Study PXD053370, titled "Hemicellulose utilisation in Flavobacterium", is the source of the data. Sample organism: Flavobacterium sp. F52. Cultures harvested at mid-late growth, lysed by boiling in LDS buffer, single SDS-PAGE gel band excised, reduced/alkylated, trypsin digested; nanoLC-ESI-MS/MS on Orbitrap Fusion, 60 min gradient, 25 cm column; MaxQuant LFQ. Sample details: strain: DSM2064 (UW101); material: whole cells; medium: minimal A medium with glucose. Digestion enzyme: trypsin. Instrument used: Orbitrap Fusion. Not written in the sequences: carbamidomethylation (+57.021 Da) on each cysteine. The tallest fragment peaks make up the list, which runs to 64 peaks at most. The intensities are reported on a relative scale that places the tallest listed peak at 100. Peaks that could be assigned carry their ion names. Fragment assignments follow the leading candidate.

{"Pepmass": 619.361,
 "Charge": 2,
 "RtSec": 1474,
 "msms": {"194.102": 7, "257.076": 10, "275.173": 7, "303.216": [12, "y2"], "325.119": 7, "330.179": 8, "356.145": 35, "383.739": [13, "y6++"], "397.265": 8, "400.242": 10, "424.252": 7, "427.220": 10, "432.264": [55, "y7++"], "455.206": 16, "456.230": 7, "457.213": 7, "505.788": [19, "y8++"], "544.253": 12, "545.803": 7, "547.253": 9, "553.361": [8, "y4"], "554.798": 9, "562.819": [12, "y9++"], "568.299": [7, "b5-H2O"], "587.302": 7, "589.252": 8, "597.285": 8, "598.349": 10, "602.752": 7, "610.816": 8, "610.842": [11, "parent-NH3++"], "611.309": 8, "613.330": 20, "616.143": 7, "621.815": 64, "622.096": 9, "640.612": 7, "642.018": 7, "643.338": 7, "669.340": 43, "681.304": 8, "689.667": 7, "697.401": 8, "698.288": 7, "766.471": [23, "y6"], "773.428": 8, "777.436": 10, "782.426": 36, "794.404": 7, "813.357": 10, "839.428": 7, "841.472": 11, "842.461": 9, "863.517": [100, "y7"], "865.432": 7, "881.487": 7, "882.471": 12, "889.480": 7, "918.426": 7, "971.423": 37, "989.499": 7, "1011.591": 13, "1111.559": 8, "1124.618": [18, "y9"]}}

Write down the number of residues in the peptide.
10 residues.

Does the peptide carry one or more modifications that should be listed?
No, nothing to report.

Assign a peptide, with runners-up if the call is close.
INFPNVLHKR (secure)

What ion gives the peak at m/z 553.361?
Ion: y4. m/z: 553.361. Corresponds to the last 4 residues (LHKR), charge 1+.